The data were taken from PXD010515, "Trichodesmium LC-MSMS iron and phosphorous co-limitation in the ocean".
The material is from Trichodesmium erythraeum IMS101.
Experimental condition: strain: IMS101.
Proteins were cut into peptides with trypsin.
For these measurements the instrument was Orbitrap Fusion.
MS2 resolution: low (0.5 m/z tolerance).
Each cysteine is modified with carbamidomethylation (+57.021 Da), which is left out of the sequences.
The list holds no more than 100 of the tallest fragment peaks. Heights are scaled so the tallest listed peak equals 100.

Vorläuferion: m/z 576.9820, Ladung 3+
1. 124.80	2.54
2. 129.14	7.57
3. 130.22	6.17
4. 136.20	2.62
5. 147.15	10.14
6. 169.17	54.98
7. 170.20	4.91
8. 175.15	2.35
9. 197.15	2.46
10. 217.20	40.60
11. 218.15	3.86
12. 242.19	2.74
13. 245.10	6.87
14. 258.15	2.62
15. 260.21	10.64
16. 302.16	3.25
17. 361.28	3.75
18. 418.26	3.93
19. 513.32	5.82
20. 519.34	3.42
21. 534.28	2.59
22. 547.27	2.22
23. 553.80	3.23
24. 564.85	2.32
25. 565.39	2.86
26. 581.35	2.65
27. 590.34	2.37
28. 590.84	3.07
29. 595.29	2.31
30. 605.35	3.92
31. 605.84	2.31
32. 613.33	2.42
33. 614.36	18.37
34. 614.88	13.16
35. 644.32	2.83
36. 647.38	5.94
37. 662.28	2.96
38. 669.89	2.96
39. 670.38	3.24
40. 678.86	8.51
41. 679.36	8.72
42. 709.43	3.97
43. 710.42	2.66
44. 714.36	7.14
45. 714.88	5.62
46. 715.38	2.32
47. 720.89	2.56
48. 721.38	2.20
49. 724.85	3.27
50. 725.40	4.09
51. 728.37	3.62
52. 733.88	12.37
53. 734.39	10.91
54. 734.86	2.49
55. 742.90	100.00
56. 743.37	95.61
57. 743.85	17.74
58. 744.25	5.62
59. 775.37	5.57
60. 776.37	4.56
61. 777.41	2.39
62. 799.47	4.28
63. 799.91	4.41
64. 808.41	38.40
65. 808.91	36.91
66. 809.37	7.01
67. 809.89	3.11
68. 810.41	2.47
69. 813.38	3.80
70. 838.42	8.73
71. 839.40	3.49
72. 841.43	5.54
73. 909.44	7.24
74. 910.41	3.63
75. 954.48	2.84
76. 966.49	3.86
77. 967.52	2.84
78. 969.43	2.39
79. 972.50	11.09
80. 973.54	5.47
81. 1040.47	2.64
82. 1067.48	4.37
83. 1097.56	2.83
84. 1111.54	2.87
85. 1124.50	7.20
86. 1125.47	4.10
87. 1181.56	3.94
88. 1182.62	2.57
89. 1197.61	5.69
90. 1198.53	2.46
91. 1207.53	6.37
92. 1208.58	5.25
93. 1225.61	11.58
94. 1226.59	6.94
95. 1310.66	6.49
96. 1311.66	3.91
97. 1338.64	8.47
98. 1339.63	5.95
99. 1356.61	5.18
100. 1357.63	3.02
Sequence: LMGAEVRPVEAGTGTLK
Confidence: very strong, 99%
Source protein: Tryptophan synthase beta chain (trpB, Q118P8)
Residues: 168-184
Taxon: Trichodesmium erythraeum
Residues the ladder does not order: P8-G12
Peak identities:
147.15	y1
217.20	a2
245.10	b2
260.21	y2
302.16	b3
361.28	y3
418.26	y4
519.34	y5
564.85	y11++
614.36	y12++
679.36	y13++
733.88	y15-H2O++
742.90	y15++
808.41	y16++
972.50	y10
973.54	y10 M+1
1338.64	y13-H2O
1339.63	y13-H2O M+1
1356.61	y13
1357.63	y13 M+1